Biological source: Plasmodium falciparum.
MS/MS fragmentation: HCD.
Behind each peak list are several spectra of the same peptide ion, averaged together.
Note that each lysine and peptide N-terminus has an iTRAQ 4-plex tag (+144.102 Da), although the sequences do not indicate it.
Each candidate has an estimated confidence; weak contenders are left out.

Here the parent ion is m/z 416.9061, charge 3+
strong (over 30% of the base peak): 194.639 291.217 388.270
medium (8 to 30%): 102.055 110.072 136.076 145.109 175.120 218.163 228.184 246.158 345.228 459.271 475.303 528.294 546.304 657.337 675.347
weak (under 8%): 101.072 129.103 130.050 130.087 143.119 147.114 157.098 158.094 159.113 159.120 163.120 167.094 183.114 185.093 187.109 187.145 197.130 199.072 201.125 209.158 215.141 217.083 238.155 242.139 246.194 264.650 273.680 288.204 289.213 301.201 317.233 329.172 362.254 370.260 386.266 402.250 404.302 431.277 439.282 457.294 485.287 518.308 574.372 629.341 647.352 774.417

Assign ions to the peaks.
- 291.217: y1+
- 388.270: y2+
- 194.639: y2++
- 475.303: y3+
- 238.155: y3++
- 574.372: y4+
- 246.158: b1+
- 345.228: b2+
- 459.271: b3+
- 546.304: b4+
- 675.347: b5+
- 774.417: b6+
- 370.260: y2-H2O+
- 457.294: y3-H2O+
- 528.294: b4-H2O+
- 657.337: b5-H2O+
- 218.163: a1+
- 317.233: a2+
- 431.277: a3+
- 518.308: a4+
- 647.352: a5+
- 157.098: int. SP-CO
- 159.113: int. VS-CO
- 185.093: int. SP
- 187.109: int. VS
- 199.072: int. SE-H2O
- 217.083: int. SE
- 102.055: imm. E
- 145.109: intact tag

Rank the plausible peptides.
TVNSEVSPK (0.99)